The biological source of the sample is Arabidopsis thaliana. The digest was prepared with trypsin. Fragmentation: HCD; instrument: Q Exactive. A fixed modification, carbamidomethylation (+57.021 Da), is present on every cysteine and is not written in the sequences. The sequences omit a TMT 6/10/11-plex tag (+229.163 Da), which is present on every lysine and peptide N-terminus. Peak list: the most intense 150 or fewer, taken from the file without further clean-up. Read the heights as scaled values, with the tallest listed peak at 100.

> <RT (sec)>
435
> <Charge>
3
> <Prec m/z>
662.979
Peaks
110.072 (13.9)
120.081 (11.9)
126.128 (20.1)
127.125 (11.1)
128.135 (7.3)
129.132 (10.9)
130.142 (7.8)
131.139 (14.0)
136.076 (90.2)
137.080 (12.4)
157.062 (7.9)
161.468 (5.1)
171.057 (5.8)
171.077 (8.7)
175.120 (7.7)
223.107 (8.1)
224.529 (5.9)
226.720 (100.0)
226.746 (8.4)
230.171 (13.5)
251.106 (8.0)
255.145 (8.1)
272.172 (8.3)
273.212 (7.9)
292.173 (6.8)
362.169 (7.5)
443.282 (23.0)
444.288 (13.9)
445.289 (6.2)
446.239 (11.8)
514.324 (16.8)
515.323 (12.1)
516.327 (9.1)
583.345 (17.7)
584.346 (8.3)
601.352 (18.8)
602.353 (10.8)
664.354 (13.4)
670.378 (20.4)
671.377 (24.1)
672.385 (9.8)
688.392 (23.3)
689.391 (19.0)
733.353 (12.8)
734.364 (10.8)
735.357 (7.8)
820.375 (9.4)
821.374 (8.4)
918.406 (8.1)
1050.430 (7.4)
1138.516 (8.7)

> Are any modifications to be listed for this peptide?
No, there is none to report.

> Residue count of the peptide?
Its length is 18 residues.

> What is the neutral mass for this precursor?
1985.915 Da = 3 × (m/z − 1.00728).

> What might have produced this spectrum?
AAAASSYSDNSGTESSPR
Est. probability: 90%

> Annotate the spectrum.
175.120  y1
272.172  y2
446.239  y4
733.353  y7
820.375  y8
443.282  b3
514.324  b4
601.352  b5
688.392  b6
255.145  y2-NH3
583.345  b5-H2O
670.378  b6-H2O
273.212  a1
223.107  internal-SY-CO
251.106  internal-SY
136.076  Y immonium
230.171  cleaved tag
126.128  reporter
127.125  reporter
128.135  reporter
129.132  reporter
130.142  reporter
131.139  reporter
137.080  Y immonium 13C
444.288  b3 13C
445.289  b3 13C2
515.323  b4 13C
584.346  b5-H2O 13C
602.353  b5 13C
689.391  b6 13C
734.364  y7 13C
735.357  y7 13C2
821.374  y8 13C

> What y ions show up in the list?
y1, y2, y4, y7 and y8.

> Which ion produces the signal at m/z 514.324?
Peak at m/z 514.324, assigned b4: the first 4 residues (AAAA), charge 1+.

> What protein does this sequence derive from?
Dynamin-2A (DRP2A, Q9SE83), residues 822 to 839 (not unique: other genes encoding it, 4).

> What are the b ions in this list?
b3, b4, b5 and b6.